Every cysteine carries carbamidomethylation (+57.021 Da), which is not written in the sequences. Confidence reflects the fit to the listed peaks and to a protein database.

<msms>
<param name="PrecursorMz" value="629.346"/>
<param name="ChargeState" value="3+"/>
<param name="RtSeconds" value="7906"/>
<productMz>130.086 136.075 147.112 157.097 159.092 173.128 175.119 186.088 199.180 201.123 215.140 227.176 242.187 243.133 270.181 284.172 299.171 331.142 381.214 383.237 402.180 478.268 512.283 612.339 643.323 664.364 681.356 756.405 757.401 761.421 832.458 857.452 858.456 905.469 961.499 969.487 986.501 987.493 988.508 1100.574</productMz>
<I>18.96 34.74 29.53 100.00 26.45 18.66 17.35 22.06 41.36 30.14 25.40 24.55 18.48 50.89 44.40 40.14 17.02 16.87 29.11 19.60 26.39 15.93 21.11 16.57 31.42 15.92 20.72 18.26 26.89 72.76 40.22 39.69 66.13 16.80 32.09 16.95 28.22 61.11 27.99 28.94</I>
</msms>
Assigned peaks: 147.112 y1 | 478.268 y4 | 664.364 y6 | 761.421 y7 | 381.214 y7 2+ | 832.458 y8 | 961.499 y9 | 186.088 b2 | 299.171 b3 | 612.339 b6 | 130.086 y1-NH3 | 681.356 b7-H2O
Proposed sequence: NALELASILEAPSVMVTK - 99%
PTMs: none
Formula: C83H144N20O27S
Theoretical neutral mass: 1885.0231 Da
Share of listed intensity explained: 26%
Backbone bonds with an ion: 9 of 17
Organism: Nematostella vectensis
Order taken from the database: N1-A2, E4-A6, S7-L9, S13-V14, M15-T17

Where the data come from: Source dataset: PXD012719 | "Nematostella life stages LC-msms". The sample was sourced from Nematostella vectensis. Cleavage enzyme: trypsin. Which instrument and fragmentation? Q Exactive and HCD.